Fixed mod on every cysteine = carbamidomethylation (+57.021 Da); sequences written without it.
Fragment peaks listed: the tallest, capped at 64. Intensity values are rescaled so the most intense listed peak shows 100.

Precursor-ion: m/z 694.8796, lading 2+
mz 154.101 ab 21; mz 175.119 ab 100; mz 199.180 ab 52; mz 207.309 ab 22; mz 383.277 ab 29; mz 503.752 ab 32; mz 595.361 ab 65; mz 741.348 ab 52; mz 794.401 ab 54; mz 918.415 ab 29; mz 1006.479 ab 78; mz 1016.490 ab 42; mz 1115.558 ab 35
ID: LIRPDEEYVVR
Probability: 99%
Modifications: none
Formula: C62H101N17O19
Error: -0.9 ppm
Organism: Aquifex aeolicus
Precursor neutral mass: 1387.745 Da
Stretches of unproven order: L1-R3, P4-D5, E6-Y8
Ions assigned:
175.119 y1
794.401 y6
1006.479 y8
503.752 y8 2+
383.277 b3
595.361 b5
1016.490 b8
1115.558 b9
199.180 a2

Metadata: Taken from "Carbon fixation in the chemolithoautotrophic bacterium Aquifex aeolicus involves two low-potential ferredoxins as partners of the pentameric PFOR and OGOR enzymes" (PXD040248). Sample: Aquifex aeolicus. Conditions of this sample: strain: VF5; material: cells; medium: SME mineral medium with H2/CO2 and thiosulfate; time: late exponential phase; extract: soluble fraction. The proteins had been digested by trypsin. Fragmentation was carried out by HCD, with Q Exactive as the instrument.